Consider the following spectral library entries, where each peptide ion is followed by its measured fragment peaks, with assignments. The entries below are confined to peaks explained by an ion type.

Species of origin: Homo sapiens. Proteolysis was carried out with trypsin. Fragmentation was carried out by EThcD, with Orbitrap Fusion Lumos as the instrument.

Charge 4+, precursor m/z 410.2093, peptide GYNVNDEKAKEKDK
136.0756 20 immonium Y
187.1077 23 y(3)-NH3++
193.0970 49 a(2)
374.2165 19 z(3)
415.7468 31 z(7)++
434.2036 29 b(4)
473.2484 100 y(12)+++
480.2684 24 z(8)++
503.2595 28 z(4)
565.2732 27 c(5)
568.7896 52 c(10)++
594.8041 35 z(10)++
602.8109 14 y(10)++
633.3109 54 c(11)++
644.3374 44 z(11)++
680.3000 50 c(6)
697.3585 37 c(12)++
701.3608 34 z(12)++
703.3973 17 z(6)+H
754.8720 54 c(13)++
755.3732 60 c(13)++ isotope
831.4919 13 z(7)+H
937.4389 55 c(8)
960.5344 17 z(8)+H
1008.4765 15 c(9)
1075.5596 17 z(9)+H
Chance of being right: 99%

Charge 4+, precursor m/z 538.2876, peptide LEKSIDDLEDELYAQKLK
215.1384 21 a(2)
373.2801 15 z(3)+H
388.2554 69 c(3)
571.3684 35 z(5)
588.3717 32 c(5)
732.8822 100 y(12)++
734.4313 38 z(6)
790.8899 45 c(13)++
818.4259 17 c(7)
826.4061 23 c(14)++
847.5159 36 z(7)
882.4448 81 z(15)++
931.5082 40 c(8)
946.4915 48 z(16)++
977.5698 18 z(8)+H
1011.0192 31 c(17)++
1011.5207 50 c(17)++ isotope
1092.5870 30 z(9)+H
1175.5762 33 c(10)
1304.6198 52 c(11)
1764.8792 16 z(15)+H
1765.8950 32 z(15)+H isotope
1779.8578 21 c(15)
1780.8754 30 c(15) isotope
Chance of being right: 99%

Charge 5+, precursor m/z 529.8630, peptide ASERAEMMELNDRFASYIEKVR
386.2637 24 z(3)
418.2354 23 z(10)+++
461.2464 56 c(4)
515.3051 16 z(4)
532.2841 29 c(5)
580.6406 38 y(14)+++
619.2869 15 c(16)+++
619.6199 27 c(16)+++ isotope
626.8491 45 z(10)++
627.3526 53 z(10)++ isotope
628.3902 15 z(5)
668.0009 100 y(16)+++
697.8052 23 c(12)++
698.3062 24 c(12)++ isotope
729.3547 21 z(18)+++
729.6887 45 z(18)+++ isotope
754.3479 35 c(19)+++
786.7256 27 y(19)+++
791.4522 65 z(6)
797.9272 21 z(13)++
824.4019 27 b(21)+++
824.7377 77 b(21)+++ isotope
830.0698 90 c(21)+++
923.4070 32 c(8)
928.4222 33 c(16)++
1052.4484 56 c(9)
1066.4994 19 c(18)++
1131.0177 21 c(19)++
1165.5309 22 c(10)
1279.5740 37 c(11)
1394.6011 43 c(12)
Chance of being right: 99%

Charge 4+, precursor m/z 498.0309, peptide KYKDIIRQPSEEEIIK
309.1918 18 c(2)
437.2868 79 c(3)
467.7952 100 c(7)++
552.3140 28 c(4)
606.8212 19 z(10)++
615.3464 26 z(5)
623.8666 45 c(10)++
665.3995 19 c(5)
671.3723 26 y(11)++
688.3879 48 c(11)++
719.9047 27 z(12)++
744.3894 35 z(6)
752.9097 73 c(12)++
777.4181 40 z(13)++
778.4821 27 c(6)
785.4285 16 y(13)++
817.4312 44 c(13)++
841.4656 28 z(14)++
930.5152 35 c(15)++
934.5839 16 c(7)
1056.5328 91 z(9)
1072.5520 31 y(9)
1554.8363 31 z(13)+H
Chance of being right: 99%